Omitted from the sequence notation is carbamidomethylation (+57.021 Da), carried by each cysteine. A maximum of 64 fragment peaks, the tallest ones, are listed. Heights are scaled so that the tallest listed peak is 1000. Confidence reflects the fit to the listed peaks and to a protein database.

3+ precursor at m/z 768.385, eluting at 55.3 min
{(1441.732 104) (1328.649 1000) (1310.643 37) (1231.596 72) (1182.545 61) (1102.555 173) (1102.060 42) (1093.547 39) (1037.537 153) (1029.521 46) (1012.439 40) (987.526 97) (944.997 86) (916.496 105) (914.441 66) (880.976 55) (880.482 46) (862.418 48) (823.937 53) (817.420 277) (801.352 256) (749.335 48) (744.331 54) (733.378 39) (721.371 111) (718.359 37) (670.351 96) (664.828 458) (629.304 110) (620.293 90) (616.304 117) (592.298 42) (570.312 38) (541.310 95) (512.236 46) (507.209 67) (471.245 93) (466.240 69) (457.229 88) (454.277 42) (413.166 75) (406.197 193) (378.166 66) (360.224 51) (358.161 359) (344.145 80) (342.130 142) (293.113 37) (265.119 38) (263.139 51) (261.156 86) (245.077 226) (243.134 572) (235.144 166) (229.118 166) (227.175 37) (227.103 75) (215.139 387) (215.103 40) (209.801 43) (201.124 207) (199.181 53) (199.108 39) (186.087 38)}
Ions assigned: [(1328.649, "y(12)"), (243.134, "b(2)"), (664.828, "y(12)^2"), (215.139, "a(2)"), (358.161, "int. DEL"), (817.420, "y(7)"), (245.077, "int. DE"), (406.197, "b(3)"), (1102.555, "y(10)"), (235.144, "int. YV-CO"), (342.130, "int. PED"), (616.304, "y(11)^2"), (721.371, "y(13)^2"), (916.496, "y(8)"), (1441.732, "y(13)"), (987.526, "y(9)"), (670.351, "y(6)"), (541.310, "y(5)"), (471.245, "int. DELL"), (620.293, "b(5)"), (457.229, "int. VDEL"), (344.145, "int. VDE"), (413.166, "int. PEDA"), (227.103, "int. PE"), (1231.596, "y(11)"), (507.209, "int. EYVD"), (378.166, "int. YVD"), (199.181, "int. LL-CO"), (263.139, "int. YV"), (749.335, "b(6)"), (862.418, "b(7)"), (512.236, "int. PEDAV"), (454.277, "y(4)"), (592.298, "a(5)"), (215.103, "int. VD"), (199.108, "int. PE-CO"), (265.119, "int. EY-CO"), (227.175, "int. LL"), (1310.643, "y(12)-H2O"), (293.113, "int. EY")]
Best match: LEYVDELLPEDAVFESHGIK, probability 99%
Formula: C105H159N23O35
Monoisotopic mass: 2302.1369 Da
Share of listed intensity explained: 76%
Bond coverage: 14 of 19
Source protein: Iron-binding protein IscA (iscA, Q0KCH0)
Protein positions: 41-60
Protein's organism: Cupriavidus necator
Neutral mass: 2302.133 Da

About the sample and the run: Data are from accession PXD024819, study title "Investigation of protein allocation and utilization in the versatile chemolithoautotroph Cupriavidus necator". Taxon: Cupriavidus necator H16. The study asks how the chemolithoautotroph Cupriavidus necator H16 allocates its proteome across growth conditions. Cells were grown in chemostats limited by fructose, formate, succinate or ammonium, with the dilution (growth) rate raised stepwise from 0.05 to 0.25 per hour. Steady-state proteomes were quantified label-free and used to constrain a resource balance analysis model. Sample details: strain: H16 (DSM 428); genome: GCA_000009285.2; material: whole cells; setting: chemostat steady state; medium: minimal medium, ammonium limitation (fructose carbon source); dilution rate: 0.25 per hour. Digestion enzyme: trypsin. Fragmentation was carried out by HCD, with Q Exactive HF as the instrument.